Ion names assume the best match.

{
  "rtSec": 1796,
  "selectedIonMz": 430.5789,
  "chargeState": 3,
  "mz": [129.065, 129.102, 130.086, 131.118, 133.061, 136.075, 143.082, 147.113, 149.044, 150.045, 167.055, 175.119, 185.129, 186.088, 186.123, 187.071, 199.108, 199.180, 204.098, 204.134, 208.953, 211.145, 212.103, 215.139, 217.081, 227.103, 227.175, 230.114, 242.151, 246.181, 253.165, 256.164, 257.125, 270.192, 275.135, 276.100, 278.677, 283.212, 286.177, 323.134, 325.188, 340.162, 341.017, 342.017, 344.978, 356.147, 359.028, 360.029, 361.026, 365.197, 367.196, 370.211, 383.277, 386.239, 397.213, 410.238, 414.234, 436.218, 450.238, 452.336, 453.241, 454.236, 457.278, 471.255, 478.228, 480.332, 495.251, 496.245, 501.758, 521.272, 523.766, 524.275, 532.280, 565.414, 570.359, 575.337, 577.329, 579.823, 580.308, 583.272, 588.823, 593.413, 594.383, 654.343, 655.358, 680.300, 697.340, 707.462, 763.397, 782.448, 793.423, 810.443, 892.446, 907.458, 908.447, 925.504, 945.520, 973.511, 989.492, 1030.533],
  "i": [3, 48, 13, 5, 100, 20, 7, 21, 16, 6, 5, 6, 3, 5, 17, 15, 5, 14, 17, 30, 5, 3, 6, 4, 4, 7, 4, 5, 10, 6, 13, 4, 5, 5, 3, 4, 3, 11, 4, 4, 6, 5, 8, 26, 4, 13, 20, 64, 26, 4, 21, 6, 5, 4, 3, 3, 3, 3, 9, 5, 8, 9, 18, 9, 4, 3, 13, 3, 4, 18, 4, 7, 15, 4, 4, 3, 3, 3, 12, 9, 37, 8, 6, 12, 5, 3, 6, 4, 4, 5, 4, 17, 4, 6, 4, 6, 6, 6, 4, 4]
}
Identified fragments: y1-H2O 129.102, y1-NH3 130.086, immonium Y 136.075, y1 147.113, y2-H2O 186.123, a2 199.180, y2 204.134, b2 227.175, internal PLN 325.188, y6-H2O^2+ 340.162, y3 367.196, b3 383.277, a4 452.336, y8^2+ 454.236, y4-H2O 478.228, b4 480.332, y4 496.245, y9-NH3^2+ 523.766, y9^2+ 532.280, y10-H2O^2+ 579.823, y10-NH3^2+ 580.308, y5 583.272, y10^2+ 588.823, b5 593.413, y6-NH3 680.300, b6 707.462, y8 907.458
Candidate peptides:
1. ILRPLNSEYGK (prob. 0.99)
Modified residues: none | Elemental formula: C58H96N16O17 | Precursor error: +0.7 ppm | Measured neutral mass: 1288.715 Da

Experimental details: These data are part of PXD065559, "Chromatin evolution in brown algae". The study surveys histone post-translational modifications across brown algae and an outgroup to trace chromatin evolution. Histones from fertile gametophytes of several species were profiled by mass spectrometry to identify modifications, alongside ChIP-seq and RNA-seq. The sample: organism: Undaria pinnatifida; medium: Provasoli enriched seawater; extract: acid-extracted histones, in-gel trypsin digest; method: Orbitrap Astral, data-dependent acquisition. For digestion, trypsin was used. Peptide fragmentation: HCD.